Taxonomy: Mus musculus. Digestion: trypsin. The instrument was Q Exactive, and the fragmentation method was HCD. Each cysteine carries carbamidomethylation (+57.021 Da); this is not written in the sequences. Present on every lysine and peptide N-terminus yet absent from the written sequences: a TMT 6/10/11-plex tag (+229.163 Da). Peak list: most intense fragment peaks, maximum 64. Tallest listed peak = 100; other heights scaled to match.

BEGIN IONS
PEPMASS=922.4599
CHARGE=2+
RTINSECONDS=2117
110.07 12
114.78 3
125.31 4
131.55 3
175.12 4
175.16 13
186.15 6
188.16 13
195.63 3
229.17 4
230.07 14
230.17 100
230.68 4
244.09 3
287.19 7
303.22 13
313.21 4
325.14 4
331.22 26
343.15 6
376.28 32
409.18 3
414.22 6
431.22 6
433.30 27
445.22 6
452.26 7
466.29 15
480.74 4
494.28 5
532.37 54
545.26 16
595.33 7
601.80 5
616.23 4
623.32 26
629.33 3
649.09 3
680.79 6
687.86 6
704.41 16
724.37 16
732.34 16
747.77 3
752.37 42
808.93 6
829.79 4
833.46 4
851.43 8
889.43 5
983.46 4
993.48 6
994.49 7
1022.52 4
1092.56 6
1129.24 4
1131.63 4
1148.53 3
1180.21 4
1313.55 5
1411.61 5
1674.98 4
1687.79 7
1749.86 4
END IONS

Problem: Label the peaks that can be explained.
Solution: tag ion (230.17); a1 (303.22); b1 (331.22); y1 (376.28); y2 (433.30); a2 (466.29); b2 (494.28); y3 (532.37); a3 (595.33); b3 (623.32); y5 (704.41); a4 (724.37); b4 (752.37); y6 (833.46); b5 (851.43); y7 (993.48); y8 (1092.56); b10 (1411.61)

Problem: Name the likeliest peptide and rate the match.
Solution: TYEEVCEGDVGK (prob. 99%)

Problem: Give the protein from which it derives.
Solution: E3 ubiquitin-protein ligase HERC2 (Herc2, Q4U2R1), residues 2583 to 2594; it is shared, with other genes numbering 1.

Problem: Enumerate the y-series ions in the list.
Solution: y1, y2, y3, y5, y6, y7 and y8.

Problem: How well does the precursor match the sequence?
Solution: A theoretical m/z of 922.4610 puts the error at -1.2 ppm.

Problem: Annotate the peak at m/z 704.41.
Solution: It is y5 at m/z 704.41: the last 5 residues (GDVGK), charge 1+.